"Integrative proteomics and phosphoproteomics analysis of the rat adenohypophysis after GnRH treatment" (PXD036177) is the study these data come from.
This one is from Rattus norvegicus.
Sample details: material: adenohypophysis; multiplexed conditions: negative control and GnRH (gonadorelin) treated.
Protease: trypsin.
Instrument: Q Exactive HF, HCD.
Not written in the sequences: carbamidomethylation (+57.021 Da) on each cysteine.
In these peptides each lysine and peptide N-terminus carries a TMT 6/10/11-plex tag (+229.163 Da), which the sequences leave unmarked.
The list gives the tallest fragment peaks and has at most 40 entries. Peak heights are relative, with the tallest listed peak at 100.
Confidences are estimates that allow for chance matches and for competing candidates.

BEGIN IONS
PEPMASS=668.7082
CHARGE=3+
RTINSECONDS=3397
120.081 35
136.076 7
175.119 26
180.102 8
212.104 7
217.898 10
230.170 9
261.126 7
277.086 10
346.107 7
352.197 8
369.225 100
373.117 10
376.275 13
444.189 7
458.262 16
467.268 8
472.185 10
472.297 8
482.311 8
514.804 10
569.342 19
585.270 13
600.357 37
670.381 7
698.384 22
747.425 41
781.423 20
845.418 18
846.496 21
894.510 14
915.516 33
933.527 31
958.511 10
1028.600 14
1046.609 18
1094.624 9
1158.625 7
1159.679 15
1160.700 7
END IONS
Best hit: LEQFVSILM[+15.9949]ESIPPR, 99%
Elemental formula: C88[13C]4H151N20[15N]O26S | Error: +3.2 ppm | Explained intensity: 77% | Backbone bonds with an ion: 12 of 14 | Stretches of unproven order: L1-E2
Ion assignments:
- 120.081: Imm-F
- 175.119: y(1)+
- 230.170: whole tag
- 261.126: internal LM[+15.9949]
- 277.086: internal M[+15.9949]E
- 352.197: y(3)-NH3+
- 369.225: y(3)+
- 472.297: b(2)+
- 482.311: y(4)+
- 569.342: y(5)+
- 600.357: b(3)+
- 698.384: y(6)+
- 747.425: b(4)+
- 781.423: y(7)-CH4SO+
- 845.418: y(7)+
- 846.496: b(5)+
- 894.510: y(8)-CH4SO+
- 915.516: b(6)-H2O+
- 933.527: b(6)+
- 958.511: y(8)+
- 1028.600: b(7)-H2O+
- 1046.609: b(7)+
- 1094.624: y(10)-CH4SO+
- 1158.625: y(10)+